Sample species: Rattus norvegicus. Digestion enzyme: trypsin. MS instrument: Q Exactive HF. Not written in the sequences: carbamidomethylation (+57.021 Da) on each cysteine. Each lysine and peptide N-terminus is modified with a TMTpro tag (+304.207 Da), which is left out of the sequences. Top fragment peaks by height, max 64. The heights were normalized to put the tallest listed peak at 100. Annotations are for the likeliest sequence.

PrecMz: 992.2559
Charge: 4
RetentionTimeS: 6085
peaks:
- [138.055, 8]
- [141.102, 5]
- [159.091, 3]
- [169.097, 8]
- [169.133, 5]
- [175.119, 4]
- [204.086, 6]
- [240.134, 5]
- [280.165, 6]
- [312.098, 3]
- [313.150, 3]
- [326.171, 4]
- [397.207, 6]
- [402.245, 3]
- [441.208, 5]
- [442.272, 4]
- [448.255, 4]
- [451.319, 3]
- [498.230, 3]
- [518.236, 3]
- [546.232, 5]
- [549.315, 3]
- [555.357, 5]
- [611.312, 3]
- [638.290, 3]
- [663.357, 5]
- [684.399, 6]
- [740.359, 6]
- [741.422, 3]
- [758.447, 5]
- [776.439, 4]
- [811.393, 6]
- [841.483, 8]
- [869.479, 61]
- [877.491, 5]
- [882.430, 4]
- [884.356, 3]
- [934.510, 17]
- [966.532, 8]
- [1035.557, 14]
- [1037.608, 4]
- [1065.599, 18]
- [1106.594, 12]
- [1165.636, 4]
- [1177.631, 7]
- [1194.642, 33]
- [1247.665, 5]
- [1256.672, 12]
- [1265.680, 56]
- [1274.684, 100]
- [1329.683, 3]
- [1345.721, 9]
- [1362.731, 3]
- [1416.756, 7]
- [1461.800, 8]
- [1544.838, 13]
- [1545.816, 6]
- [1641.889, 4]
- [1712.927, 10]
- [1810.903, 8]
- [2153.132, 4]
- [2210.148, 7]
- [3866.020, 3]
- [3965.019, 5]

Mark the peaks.
175.119 = y1 +R; 402.245 = y4 +GGI; 549.315 = y5 +F; 663.357 = y6 +N; 776.439 = y7 +L; 877.491 = y8 +T; 934.510 = y9 +G; 1035.557 = y10 +T; 1106.594 = y11 +A; 1177.631 = y12 +A; 1274.684 = y13 +P; 1345.721 = y14 +A; 1416.756 = y15 +A; 442.272 = b1 +H; 555.357 = b2 +L; 684.399 = b3 +E; 741.422 = b4 +G; 869.479 = b5 +Q; 966.532 = b6 +P; 1065.599 = b7 +V; 1194.642 = b8 +E; 1265.680 = b9 +A; 1362.731 = b10 +P; 1461.800 = b11 +V; 1810.903 = b14 +T[Phospho]PA; 1256.672 = y13-H2O; 1247.665 = b9-H2O; 1544.838 = b12-H3PO4; 1641.889 = b13-H3PO4; 1712.927 = b14-H3PO4; 2153.132 = b18-H3PO4; 2210.148 = b19-H3PO4; 841.483 = a5; 1037.608 = a7; 141.102 = internal-AP-CO; 169.097 = internal-AP; 240.134 = internal-AAP; 313.150 = internal-PSQ; 326.171 = internal-PVE; 397.207 = internal-PVEA; 441.208 = internal-PSQQ; 498.230 = internal-PSQQG; 546.232 = internal-PVT[Phospho]PA; 611.312 = internal-PSQQGL

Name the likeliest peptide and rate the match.
HLEGQPVEAPVT[Phospho]PAPSQQGLEAAPAATGTLNFGGIR
Match probability: 98%

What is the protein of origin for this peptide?
V-type proton ATPase subunit a (Atp6v0a1, A0ABK0LQM6), residues 668 to 703.

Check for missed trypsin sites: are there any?
No missed cleavages.

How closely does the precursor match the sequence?
Calc. m/z 992.2575, error -1.6 ppm.